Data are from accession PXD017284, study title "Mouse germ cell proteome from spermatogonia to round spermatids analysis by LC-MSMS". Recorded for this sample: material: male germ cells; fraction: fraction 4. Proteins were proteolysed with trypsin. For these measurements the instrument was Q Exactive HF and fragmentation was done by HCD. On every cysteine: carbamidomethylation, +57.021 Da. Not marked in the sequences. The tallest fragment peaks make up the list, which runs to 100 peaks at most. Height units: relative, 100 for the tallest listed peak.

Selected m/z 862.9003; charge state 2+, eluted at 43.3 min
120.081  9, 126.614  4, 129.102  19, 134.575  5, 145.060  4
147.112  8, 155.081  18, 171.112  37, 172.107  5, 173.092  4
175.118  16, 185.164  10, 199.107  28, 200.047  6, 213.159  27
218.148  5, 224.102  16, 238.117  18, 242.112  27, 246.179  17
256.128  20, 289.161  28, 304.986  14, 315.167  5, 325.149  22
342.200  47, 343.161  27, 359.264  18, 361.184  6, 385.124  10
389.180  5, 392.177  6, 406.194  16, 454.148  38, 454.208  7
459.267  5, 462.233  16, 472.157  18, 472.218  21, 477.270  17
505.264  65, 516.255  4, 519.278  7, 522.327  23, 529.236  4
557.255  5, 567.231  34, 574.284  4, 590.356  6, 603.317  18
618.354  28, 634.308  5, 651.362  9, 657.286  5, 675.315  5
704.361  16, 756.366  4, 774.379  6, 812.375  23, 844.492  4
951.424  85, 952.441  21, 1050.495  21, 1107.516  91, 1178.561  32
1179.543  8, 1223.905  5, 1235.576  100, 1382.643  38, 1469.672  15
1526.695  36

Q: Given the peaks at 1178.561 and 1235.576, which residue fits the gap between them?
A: The residue matching the gap of 57.015 is glycine (G), residue mass 57.021.

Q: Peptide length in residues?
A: It contains 19 residues.

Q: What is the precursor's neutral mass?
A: 1723.786 Da, which is the difference m/z − 1.00728 multiplied by 2.

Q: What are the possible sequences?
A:
  TPGSFGAGVSCTGSGIGGR [99%]

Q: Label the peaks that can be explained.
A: y1 175.12; y3 289.16; y5 459.27; y7 603.32; y8 704.36; y10 951.42; y11 1050.50; y12 1107.52; y13 1178.56; y14 1235.58; y15 1382.64; y16 1469.67; y17 1526.70; y18++ 812.38; b2 199.11; b3 256.13; b4 343.16; b9 774.38; b3-H2O 238.12; b4-H2O 325.15; b5-H2O 472.22; b6-H2O 529.24; b9-H2O 756.37; a2 171.11; a4 315.17; GS internal 145.06; PG internal 155.08; PGS-H2O internal 224.10; PGS internal 242.11; PGSF internal 389.18; Imm-F 120.08

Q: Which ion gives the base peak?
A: Ion: y14. m/z: 1235.576. Corresponds to the last 14 residues (GAGVSCTGSGIGGR), charge 1+.